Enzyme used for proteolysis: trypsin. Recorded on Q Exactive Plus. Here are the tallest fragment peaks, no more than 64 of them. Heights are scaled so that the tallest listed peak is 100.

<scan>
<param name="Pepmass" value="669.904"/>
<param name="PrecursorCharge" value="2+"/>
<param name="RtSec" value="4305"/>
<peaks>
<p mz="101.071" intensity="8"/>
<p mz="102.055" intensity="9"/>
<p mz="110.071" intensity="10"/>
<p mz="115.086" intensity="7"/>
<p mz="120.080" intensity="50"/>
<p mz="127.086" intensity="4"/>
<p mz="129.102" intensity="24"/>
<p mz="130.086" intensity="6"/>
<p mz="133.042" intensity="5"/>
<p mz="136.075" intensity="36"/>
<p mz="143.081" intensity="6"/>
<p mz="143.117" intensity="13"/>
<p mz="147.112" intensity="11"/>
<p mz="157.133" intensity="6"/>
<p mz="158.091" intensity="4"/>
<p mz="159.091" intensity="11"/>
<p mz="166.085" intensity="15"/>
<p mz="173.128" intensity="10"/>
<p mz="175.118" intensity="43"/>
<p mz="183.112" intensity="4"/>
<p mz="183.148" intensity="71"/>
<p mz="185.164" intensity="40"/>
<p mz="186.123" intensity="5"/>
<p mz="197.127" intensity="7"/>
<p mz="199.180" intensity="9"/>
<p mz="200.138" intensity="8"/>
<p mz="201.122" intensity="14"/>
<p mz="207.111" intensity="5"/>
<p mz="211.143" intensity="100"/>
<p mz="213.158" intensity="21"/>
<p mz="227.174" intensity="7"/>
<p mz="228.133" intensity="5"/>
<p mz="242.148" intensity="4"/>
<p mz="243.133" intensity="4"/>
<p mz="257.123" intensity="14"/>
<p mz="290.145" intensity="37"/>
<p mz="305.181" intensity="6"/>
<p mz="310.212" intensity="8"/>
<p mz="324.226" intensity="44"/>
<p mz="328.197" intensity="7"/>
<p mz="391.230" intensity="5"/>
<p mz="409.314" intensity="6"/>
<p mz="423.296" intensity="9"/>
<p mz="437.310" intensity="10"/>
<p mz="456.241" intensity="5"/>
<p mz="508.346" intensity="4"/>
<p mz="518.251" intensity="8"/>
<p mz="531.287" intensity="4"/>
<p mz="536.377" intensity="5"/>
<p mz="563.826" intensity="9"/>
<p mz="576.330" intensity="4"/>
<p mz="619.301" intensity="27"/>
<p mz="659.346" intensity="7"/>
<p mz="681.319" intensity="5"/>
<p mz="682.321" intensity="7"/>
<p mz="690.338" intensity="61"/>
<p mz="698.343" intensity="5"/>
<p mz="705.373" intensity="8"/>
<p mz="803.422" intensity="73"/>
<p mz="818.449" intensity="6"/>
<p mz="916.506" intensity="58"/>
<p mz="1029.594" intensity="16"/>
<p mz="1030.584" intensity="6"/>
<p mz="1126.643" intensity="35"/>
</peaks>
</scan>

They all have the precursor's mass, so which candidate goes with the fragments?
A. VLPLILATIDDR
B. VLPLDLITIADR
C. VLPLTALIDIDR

Answer: A (VLPLILATIDDR).

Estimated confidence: firm, 99%
What each peak is:
- y1, 175.118
- y2, 290.145
- y4, 518.251
- y5, 619.301
- y6, 690.338
- y7, 803.422
- y8, 916.506
- y9, 1029.594
- y10, 1126.643
- y10^2+, 563.826
- b2, 213.158
- b3, 310.212
- b4, 423.296
- b5, 536.377
- y1-NH3, 158.091
- a2, 185.164
- internal LP-CO, 183.148
- internal LI-CO, 199.180
- internal LP, 211.143
- internal LI, 227.174
- internal LPL, 324.226
- internal LPLI, 437.310
- internal PLILA, 508.346